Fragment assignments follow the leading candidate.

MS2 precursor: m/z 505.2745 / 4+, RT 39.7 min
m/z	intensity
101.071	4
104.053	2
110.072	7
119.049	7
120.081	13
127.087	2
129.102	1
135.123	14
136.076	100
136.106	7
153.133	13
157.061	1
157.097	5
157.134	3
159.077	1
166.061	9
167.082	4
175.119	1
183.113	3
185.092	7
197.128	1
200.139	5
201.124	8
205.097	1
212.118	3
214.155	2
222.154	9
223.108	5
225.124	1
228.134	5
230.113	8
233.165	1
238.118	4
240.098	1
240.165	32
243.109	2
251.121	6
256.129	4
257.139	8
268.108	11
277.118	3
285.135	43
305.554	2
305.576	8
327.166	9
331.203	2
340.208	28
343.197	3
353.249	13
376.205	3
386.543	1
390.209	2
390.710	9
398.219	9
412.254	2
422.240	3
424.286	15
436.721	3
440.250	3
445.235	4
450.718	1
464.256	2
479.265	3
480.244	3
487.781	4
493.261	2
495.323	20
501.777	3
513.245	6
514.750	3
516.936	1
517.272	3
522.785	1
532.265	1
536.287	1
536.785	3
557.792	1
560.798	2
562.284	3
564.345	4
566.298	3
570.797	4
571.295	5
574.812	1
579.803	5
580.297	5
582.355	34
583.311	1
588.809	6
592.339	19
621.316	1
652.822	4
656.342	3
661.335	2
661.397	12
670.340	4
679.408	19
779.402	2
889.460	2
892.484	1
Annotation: 153.133 y1, 240.165 y2, 353.249 y3, 424.286 y4, 495.323 y5, 582.355 y6, 679.408 y7, 340.208 y7^2, 285.135 b2, 398.219 b3, 513.245 b4, 889.460 b7, 445.235 b7^2, 501.777 b8^2, 588.809 b10^2, 670.340 b11^2, 532.265 b14^3, 135.123 y1-18, 136.106 y1-17, 222.154 y2-18, 564.345 y6-18, 661.397 y7-18, 331.203 y7-18^2, 436.721 b7-17^2, 493.261 b8-17^2, 536.287 b9-18^2, 579.803 b10-18^2, 580.297 b10-17^2, 661.335 b11-18^2, 257.139 a2, 157.097 int PS-28, 159.077 int SA, 167.082 int PS-18, 183.113 int LS-18, 185.092 int PS, 201.124 int LS, 230.113 int SAA, 238.118 int PSA-18, 243.109 int NQ, 256.129 int PSA, 327.166 int PSAA, 343.197 int SAAL, 440.250 int PSAAL, 101.071 Imm-Q, 110.072 Imm-H, 120.081 Imm-F, 136.076 Imm-Y
Sequence: FHLDK(+6.02)NQLSSYPSAALSK(+6.02)
Probability correct: 99%
PTMs: a heavy SILAC label on K5 and a heavy SILAC label on K18 | Theoretical neutral mass: 2017.0671 Da | Precursor error: +0.9 ppm | Matched intensity: 74% | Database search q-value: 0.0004 | From protein: Chondroadherin (Chad, O55226) | Position in protein: 199-216 | Protein's organism: Mus musculus | Measured neutral mass: 2017.069 Da | Order not fixed by the main ion series: F1-H2, K5-Q7

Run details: The sample material stems from Mus musculus. Experimental condition: treatment: pulsed SILAC heavy lysine diet. The digestion used trypsin. For these spectra the fragmentation method was HCD.